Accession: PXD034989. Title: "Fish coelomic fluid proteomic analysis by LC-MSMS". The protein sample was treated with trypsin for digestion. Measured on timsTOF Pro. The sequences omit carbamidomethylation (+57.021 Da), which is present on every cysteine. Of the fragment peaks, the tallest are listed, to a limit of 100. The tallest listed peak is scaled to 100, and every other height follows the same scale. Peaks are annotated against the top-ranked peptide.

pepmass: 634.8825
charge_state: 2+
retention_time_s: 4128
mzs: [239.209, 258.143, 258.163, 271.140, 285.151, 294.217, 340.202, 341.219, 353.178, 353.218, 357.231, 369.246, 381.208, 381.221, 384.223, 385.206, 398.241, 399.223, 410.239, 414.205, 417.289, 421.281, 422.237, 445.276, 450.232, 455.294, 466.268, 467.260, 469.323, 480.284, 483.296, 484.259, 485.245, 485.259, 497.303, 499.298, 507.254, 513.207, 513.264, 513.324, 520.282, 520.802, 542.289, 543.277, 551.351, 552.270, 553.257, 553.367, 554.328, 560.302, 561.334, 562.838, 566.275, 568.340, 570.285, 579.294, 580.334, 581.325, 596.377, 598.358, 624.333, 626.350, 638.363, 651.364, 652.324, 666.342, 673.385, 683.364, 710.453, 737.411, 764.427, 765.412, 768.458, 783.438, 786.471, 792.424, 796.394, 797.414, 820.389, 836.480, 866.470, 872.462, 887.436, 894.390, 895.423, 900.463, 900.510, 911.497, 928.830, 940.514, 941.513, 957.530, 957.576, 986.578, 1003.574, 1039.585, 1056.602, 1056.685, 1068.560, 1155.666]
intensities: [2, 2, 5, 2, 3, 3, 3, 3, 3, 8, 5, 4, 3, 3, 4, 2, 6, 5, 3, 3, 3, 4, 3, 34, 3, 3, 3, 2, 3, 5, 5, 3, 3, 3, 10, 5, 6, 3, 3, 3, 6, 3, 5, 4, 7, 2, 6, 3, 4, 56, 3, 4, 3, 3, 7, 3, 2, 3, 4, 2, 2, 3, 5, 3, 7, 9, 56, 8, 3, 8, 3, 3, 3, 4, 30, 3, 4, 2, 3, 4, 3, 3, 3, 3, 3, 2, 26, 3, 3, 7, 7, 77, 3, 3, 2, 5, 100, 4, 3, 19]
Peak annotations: {"445.276": "y4", "560.302": "y5", "673.385": "y6", "786.471": "y7", "900.510": "y8", "957.530": "y9", "1056.602": "y10", "1155.666": "y11", "369.246": "b4", "483.296": "b5", "596.377": "b6", "258.143": "y2-NH3", "542.289": "y5-H2O", "543.277": "y5-NH3", "768.458": "y7-H2O", "940.514": "y9-NH3", "1039.585": "y10-NH3", "294.217": "b3-H2O", "466.268": "b5-NH3", "455.294": "a5", "271.140": "VGN internal", "341.219": "NLI internal", "384.223": "VGNL internal", "398.241": "GNLI internal", "399.223": "LIDG internal", "941.513": "y9-NH3 isotope"}
Best hit: IVVGNLIDGLQK (confidence 99%)
Mods: none; Molecular formula: C57H101N15O17; Intensity explained: 63%; Backbone bonds with an ion: 8 of 11; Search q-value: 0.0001; Precursor neutral mass: 1267.750 Da; Residues whose order the peaks leave open: G9-K12